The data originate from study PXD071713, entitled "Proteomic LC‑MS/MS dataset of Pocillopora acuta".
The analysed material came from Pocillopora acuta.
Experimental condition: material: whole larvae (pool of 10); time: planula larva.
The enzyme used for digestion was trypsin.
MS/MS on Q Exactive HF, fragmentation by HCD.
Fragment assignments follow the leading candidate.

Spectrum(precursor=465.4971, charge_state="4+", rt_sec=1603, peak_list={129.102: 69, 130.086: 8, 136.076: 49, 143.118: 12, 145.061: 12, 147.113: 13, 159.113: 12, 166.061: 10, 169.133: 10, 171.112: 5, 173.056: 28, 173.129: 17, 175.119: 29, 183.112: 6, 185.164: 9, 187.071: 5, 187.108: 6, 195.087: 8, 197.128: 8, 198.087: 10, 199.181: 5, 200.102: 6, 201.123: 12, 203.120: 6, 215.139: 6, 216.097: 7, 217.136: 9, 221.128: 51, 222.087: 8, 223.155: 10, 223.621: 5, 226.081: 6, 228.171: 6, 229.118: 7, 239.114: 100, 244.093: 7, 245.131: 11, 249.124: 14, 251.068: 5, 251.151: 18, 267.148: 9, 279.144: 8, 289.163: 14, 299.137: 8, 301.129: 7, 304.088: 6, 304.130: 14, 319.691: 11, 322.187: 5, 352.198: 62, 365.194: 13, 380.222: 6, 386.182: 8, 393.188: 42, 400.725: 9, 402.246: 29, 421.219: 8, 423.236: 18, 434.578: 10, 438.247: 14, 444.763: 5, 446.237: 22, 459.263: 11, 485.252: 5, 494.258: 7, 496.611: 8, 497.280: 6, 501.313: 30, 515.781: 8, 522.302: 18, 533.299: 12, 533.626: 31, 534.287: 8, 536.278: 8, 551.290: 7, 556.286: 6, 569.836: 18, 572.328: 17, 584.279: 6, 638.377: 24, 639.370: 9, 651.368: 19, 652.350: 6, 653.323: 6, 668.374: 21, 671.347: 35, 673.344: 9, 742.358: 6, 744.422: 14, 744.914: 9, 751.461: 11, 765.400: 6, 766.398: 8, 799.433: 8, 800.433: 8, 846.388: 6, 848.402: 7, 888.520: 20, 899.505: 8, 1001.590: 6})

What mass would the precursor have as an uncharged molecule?
The calculation (m/z − 1.00728) × 4 returns 1857.959 Da.

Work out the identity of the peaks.
- 175.119: y1
- 289.163: y3
- 402.246: y4
- 501.313: y5
- 638.377: y6
- 319.691: y6++
- 751.461: y7
- 888.520: y8
- 444.763: y8++
- 1001.590: y9
- 569.836: y10++
- 380.222: y10+++
- 651.368: y11++
- 434.578: y11+++
- 744.422: y13++
- 496.611: y13+++
- 173.056: b2
- 244.093: b3
- 799.433: y14-H2O++
- 226.081: b3-H2O
- 145.061: a2
- 216.097: a3
- 136.076: Imm-Y

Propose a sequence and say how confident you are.
* DGAQSVYHLHIHVIGGR: secure
Probably co-isolated: THFVAEGEVTFR, charge 3, m/z 464.90; its peaks: b2 239.114, y2 322.187, b3 386.182, y3 423.236, b4 485.252, y4 522.302, b5 556.286, b7 742.358